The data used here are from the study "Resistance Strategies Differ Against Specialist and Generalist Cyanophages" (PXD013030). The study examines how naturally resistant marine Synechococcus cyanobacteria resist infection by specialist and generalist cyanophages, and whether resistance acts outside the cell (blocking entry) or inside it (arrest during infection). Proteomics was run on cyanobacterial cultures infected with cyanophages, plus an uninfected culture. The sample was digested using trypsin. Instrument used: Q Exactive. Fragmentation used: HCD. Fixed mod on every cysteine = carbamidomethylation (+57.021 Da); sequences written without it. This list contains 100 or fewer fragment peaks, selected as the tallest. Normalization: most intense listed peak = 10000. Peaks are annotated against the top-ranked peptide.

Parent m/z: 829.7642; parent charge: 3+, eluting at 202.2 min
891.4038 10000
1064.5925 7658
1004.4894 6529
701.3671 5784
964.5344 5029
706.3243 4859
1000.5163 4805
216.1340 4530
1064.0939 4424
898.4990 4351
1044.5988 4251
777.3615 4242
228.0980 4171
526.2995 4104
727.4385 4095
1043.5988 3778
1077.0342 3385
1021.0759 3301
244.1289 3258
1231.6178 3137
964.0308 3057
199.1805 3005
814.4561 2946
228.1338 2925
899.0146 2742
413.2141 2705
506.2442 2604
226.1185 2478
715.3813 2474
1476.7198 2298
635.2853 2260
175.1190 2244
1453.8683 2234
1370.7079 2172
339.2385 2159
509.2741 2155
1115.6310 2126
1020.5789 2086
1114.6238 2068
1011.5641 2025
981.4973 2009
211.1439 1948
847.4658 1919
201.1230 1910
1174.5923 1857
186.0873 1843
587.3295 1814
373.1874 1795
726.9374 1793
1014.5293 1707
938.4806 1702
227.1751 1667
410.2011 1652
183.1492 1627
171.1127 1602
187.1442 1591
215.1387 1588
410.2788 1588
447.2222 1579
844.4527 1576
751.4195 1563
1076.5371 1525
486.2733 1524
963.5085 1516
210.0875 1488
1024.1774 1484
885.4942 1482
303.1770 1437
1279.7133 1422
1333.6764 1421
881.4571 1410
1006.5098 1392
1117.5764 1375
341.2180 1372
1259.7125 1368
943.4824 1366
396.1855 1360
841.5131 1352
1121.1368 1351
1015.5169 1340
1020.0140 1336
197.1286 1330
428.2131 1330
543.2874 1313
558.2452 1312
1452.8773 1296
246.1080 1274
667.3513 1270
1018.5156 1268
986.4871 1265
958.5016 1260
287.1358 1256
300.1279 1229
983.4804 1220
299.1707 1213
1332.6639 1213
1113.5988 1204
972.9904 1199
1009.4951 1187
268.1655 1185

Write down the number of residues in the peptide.
Residue count: 24.

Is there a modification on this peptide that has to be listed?
No, none.

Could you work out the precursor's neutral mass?
Taking the proton mass 1.00728 off the m/z and then multiplying by 3 gives 2486.271 Da.

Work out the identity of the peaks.
506.2442 -> y4 | 635.2853 -> y5 | 706.3243 -> y6 | 777.3615 -> y7 | 891.4038 -> y8 | 1004.4894 -> y9 | 1117.5764 -> y10 | 1174.5923 -> y11 | 1231.6178 -> y12 | 1332.6639 -> y13 | 1476.7198 -> y15 | 981.4973 -> y19^2+ | 228.1338 -> b2 | 413.2141 -> b4 | 526.2995 -> b5 | 1011.5641 -> b9 | 1370.7079 -> b14 | 986.4871 -> y9-18 | 972.9904 -> y19-17^2+ | 396.1855 -> b4-17 | 509.2741 -> b5-17 | 881.4571 -> b8-17 | 228.0980 -> internal GST-18 | 246.1080 -> internal GST | 299.1707 -> internal GQL | 300.1279 -> internal NGQ | 341.2180 -> internal LLN | 373.1874 -> internal PQF | 486.2733 -> internal LPQF | 1333.6764 -> y13 isotope

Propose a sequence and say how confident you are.
  LNGQLPQFIGSTGGLLNAAETEEK [99%]

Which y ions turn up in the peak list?
y4, y5, y6, y7, y8, y9, y10, y11, y12, y13, y15 and y19.

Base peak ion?
The signal at m/z 891.4038 corresponds to y8, namely the last 8 residues (NAAETEEK), charge 1+.